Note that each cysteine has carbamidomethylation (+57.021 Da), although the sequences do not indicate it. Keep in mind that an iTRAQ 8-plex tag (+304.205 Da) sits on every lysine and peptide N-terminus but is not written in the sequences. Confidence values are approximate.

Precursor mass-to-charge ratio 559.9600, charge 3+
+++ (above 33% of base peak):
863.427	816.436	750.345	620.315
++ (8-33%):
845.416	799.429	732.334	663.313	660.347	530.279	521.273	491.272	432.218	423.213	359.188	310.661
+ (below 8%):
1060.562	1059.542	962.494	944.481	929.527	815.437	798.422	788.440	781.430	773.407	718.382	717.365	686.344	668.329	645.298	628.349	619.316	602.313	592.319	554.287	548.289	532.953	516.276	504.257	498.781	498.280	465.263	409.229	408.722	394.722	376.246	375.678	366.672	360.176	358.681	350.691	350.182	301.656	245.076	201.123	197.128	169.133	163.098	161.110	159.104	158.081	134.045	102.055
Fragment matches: 102.055 [Imm-E]; 134.045 [y1]; 169.133 [internal PV-CO]; 197.128 [internal PV]; 201.123 [internal LS]; 360.176 [y3]; 366.672 [y6-H2O++]; 375.678 [y6++]; 376.246 [b1]; 423.213 [y7-H2O++]; 432.218 [y7++]; 498.280 [y9-CH4SO++]; 498.781 [y9-CH4SO++ isotope]; 504.257 [internal LSM[+15.9949]R]; 516.276 [y4]; 521.273 [y9-H2O++]; 530.279 [y9++]; 554.287 [precursor-NH3+++]; 602.313 [b3-NH3]; 645.298 [y5-H2O]; 663.313 [y5]; 686.344 [y6-CH4SO]; 732.334 [y6-H2O]; 750.345 [y6]; 798.422 [b5-NH3]; 799.429 [y7-CH4SO]; 845.416 [y7-H2O]; 863.427 [y7]; 944.481 [y8-H2O]; 962.494 [y8]; 1059.542 [y9]
Interpretation: ANEPVLSM[+15.9949]RP[+15.9949]ID
Confidence: moderate
Other possibilities: none
Observed mass: 1676.858 Da

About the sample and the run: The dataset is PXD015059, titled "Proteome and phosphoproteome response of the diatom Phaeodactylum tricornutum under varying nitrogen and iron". Sample from Phaeodactylum tricornutum. Sample conditions: material: cells. The digest was prepared with trypsin. MS used: LTQ Orbitrap Velos.